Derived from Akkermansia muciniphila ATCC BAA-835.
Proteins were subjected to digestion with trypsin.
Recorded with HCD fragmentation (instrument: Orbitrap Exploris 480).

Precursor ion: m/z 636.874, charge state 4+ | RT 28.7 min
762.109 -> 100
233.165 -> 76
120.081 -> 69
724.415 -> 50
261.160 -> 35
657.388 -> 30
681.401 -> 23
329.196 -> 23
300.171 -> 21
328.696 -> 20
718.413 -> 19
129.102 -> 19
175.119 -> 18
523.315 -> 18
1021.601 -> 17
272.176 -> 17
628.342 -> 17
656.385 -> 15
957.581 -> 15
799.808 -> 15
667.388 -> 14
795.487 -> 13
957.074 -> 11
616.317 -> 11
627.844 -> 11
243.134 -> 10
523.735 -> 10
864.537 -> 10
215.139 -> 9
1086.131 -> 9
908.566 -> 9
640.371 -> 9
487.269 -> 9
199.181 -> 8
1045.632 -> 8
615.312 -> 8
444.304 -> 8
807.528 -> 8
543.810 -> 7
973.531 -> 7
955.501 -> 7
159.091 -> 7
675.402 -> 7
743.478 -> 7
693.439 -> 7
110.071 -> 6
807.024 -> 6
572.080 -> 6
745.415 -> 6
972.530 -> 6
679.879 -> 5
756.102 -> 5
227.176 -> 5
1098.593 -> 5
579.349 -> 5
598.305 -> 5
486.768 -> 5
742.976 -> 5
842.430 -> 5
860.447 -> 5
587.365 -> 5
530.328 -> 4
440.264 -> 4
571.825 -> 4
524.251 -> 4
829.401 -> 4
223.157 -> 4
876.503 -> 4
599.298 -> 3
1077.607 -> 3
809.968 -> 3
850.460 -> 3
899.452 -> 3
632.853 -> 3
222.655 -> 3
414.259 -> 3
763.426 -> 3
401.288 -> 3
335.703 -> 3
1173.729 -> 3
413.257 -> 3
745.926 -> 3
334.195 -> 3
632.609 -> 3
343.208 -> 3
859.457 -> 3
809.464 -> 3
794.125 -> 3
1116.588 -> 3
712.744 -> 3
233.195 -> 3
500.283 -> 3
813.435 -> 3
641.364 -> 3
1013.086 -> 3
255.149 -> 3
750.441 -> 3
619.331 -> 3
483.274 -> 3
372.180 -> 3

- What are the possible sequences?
  #1 FLIEEGQDKVLVKHLKHELLR (prob. 0.99)

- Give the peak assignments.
  175.119 is y1+; 401.288 is y3+; 530.328 is y4+; 667.388 is y5+; 334.195 is y5++; 795.487 is y6+; 908.566 is y7+; 1045.632 is y8+; 523.315 is y8++; 1173.729 is y9+; 587.365 is y9++; 693.439 is y11++; 742.976 is y12++; 807.024 is y13++; 864.537 is y14++; 957.074 is y16++; 1021.601 is y17++; 681.401 is y17+++; 1086.131 is y18++; 724.415 is y18+++; 762.109 is y19+++; 799.808 is y20+++; 261.160 is b2+; 750.441 is b13++; 1013.086 is y17-NH3++; 1077.607 is y18-NH3++; 627.844 is b11-H2O++; 628.342 is b11-NH3++; 233.165 is a2+; 632.609 is parent-NH3++++; 199.181 is int(LI-CO); 215.139 is int(IE-CO); 227.176 is int(LI); 243.134 is int(IE); 372.180 is int(IEE); 110.071 is Imm-H; 120.081 is Imm-F; 743.478 is y12++ iso1; 807.528 is y13++ iso1; 957.581 is y16++ iso1
Probable co-eluting peptide: WLISDPDLRR (2+, m/z 635.85): 300.171 is b2+; 413.257 is b3+; 444.304 is y3+; 615.312 is b5+; 656.385 is y5+